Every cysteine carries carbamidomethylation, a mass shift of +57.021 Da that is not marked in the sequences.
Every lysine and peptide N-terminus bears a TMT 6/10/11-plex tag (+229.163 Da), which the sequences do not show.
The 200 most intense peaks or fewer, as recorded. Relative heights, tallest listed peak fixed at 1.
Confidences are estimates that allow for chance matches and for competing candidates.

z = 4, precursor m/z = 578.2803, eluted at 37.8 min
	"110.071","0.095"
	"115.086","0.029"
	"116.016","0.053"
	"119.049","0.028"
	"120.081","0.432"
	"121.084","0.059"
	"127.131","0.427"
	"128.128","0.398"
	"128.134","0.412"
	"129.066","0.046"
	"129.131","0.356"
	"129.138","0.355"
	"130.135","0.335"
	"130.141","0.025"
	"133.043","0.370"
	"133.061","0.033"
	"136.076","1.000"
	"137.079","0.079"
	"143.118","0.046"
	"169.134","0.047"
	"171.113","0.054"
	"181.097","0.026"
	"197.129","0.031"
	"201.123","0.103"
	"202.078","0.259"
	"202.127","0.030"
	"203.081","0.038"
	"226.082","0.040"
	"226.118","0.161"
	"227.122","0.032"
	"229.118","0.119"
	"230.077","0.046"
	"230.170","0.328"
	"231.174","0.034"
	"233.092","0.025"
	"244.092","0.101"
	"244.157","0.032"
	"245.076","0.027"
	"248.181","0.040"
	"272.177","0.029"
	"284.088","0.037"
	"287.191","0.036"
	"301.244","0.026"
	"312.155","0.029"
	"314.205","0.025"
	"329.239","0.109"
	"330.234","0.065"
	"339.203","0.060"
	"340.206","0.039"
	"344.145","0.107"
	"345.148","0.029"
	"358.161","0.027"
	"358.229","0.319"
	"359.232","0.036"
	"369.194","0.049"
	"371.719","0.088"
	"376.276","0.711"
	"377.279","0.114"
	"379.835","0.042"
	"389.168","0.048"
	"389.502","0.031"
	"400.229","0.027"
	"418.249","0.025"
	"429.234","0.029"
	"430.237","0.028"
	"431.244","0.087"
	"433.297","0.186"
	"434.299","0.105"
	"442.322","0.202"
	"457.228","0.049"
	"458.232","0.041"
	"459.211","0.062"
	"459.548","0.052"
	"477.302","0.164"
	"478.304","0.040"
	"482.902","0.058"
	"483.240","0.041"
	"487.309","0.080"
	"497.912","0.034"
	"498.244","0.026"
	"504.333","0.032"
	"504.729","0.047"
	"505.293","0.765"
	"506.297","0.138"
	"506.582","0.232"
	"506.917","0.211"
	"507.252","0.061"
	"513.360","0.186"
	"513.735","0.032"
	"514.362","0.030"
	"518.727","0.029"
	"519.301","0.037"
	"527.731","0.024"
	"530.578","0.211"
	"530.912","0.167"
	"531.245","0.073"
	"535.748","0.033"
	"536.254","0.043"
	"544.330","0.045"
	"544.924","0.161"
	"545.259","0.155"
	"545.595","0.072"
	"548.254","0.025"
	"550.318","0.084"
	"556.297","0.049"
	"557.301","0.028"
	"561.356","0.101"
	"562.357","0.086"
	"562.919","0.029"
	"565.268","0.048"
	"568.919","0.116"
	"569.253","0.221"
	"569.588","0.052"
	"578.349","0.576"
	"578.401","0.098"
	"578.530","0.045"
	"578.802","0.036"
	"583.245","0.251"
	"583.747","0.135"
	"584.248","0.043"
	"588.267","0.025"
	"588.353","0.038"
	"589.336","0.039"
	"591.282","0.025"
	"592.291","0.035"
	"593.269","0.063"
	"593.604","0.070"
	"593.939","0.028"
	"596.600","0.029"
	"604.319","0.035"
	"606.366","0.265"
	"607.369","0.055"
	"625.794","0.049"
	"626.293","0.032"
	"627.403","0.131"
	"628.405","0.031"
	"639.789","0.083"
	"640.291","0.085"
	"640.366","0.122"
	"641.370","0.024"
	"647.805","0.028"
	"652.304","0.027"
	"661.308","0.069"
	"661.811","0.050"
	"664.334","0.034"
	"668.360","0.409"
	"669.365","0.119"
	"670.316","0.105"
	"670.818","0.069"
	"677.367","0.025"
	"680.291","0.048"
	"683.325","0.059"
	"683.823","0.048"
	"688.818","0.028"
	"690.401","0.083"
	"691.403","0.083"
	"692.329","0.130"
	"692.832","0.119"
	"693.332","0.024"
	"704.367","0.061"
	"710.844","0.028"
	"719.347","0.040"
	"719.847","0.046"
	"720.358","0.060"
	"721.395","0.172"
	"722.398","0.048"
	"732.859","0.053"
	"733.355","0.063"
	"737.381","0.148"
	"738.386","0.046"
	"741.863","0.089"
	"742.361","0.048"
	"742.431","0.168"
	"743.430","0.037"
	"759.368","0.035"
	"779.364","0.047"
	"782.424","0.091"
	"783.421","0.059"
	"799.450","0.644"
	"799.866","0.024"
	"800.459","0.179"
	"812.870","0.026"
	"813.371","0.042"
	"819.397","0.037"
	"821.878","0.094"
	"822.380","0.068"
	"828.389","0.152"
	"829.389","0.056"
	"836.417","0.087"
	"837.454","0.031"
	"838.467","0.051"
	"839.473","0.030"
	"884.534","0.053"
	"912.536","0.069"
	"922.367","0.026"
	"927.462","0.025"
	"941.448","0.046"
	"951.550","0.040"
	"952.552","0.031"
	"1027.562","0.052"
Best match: unassigned

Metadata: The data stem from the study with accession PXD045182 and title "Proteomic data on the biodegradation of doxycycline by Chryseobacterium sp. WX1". In terms of species, the sample is from Chryseobacterium sp. P567. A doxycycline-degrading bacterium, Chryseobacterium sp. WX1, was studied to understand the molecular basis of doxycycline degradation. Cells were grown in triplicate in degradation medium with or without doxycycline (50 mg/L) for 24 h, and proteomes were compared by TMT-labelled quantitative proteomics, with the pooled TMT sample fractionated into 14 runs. Conditions of this sample: strain: WX1; material: cells; time: 24 h; medium: doxycycline degradation medium. The protease here was trypsin. These are HCD spectra acquired on Orbitrap Exploris 480.